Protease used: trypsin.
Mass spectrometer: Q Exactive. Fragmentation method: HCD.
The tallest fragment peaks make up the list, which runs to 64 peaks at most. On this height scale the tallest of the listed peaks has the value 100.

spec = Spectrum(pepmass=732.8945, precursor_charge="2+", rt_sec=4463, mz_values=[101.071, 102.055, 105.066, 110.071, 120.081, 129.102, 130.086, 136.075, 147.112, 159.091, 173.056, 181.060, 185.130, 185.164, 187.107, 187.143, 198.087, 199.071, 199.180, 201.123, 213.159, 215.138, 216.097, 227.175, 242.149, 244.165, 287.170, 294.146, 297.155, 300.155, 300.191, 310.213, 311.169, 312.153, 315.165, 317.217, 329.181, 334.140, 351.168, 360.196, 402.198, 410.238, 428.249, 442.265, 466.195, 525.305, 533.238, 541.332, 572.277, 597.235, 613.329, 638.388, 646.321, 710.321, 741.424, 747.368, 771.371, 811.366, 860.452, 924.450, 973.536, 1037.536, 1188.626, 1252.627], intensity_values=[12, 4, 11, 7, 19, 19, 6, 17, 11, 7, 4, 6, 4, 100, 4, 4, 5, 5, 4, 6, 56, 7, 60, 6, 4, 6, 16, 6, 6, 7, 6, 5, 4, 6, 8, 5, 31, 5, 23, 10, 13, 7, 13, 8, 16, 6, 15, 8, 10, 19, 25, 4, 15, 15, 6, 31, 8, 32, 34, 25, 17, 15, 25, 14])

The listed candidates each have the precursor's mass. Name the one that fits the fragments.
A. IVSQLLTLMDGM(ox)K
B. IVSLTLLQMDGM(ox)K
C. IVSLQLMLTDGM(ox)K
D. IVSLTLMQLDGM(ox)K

IVSQLLTLMDGM(ox)K, listed as A.

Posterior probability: 99%
Interpreted peaks: 185.16 -> a2 | 216.10 -> int. SQ | 213.16 -> b2 | 860.45 -> y8-CH4SO | 811.37 -> y7 | 747.37 -> y7-CH4SO | 329.18 -> int. SQL | 1188.63 -> y11-CH4SO | 924.45 -> y8 | 351.17 -> y3 | 129.10 -> y1-H2O | 597.24 -> y5 | 973.54 -> y9-CH4SO | 466.20 -> y4 | 287.17 -> y3-CH4SO | 533.24 -> y5-CH4SO | 1037.54 -> y9 | 646.32 -> y6-CH4SO | 710.32 -> y6 | 1252.63 -> y11 | 402.20 -> y4-CH4SO | 428.25 -> b4 | 101.07 -> imm Q | 147.11 -> y1 | 442.27 -> int. SQLL | 541.33 -> b5 | 315.17 -> int. VSQ | 410.24 -> b4-H2O | 215.14 -> int. LT | 297.16 -> int. VSQ-H2O | 227.18 -> int. LL | 300.19 -> b3 | 130.09 -> y1-NH3 | 294.15 -> y2 | 198.09 -> int. SQ-H2O | 334.14 -> y3-NH3 | 242.15 -> int. QL | 187.11 -> int. VS | 199.18 -> int. LL-CO | 173.06 -> int. DG | 187.14 -> int. LT-CO | 311.17 -> int. SQL-H2O